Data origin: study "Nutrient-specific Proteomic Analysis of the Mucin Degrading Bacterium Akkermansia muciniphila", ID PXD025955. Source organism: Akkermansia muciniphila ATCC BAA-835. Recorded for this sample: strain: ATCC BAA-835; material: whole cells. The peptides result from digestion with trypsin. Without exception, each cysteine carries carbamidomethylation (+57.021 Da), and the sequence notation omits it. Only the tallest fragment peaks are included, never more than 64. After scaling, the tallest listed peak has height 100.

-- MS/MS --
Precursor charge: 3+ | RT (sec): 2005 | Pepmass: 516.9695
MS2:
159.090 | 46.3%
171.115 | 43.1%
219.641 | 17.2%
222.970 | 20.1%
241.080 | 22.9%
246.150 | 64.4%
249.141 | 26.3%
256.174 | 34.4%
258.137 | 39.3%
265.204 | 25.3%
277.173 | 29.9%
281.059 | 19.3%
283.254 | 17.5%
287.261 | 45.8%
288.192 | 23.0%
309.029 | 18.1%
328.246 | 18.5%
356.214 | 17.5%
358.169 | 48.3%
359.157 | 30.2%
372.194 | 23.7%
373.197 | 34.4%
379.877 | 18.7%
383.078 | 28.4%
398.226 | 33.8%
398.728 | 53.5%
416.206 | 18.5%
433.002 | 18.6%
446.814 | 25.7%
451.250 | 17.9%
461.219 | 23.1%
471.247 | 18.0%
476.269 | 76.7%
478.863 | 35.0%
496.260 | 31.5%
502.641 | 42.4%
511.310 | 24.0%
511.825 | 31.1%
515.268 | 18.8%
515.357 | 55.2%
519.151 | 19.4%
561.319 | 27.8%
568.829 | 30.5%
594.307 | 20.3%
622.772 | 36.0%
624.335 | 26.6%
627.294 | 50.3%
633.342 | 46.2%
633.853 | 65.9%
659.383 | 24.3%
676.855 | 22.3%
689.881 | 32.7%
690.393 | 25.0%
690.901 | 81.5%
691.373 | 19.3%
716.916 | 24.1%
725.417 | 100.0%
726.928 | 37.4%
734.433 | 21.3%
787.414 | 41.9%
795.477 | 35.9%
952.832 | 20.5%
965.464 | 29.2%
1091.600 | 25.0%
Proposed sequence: VAIEDLLHWLIAR
Certainty: 95%
Mods: none | Monoisotopic mass: 1547.8824 Da | Backbone bonds with an ion: 6 of 12 | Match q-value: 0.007 | Protein match: glycine--tRNA ligase (Amuc_1774, B2UMN6) | Protein positions: 511-523 | Taxon: Akkermansia muciniphila | Precursor neutral mass: 1547.887 Da | Order not shown by the fragments: H8-R13
Matched peaks: imm(W) 159.090, b2 171.115, y8^2+ 511.310, y9^2+ 568.829, y10^2+ 633.342, y12^2+ 725.417, y6 795.477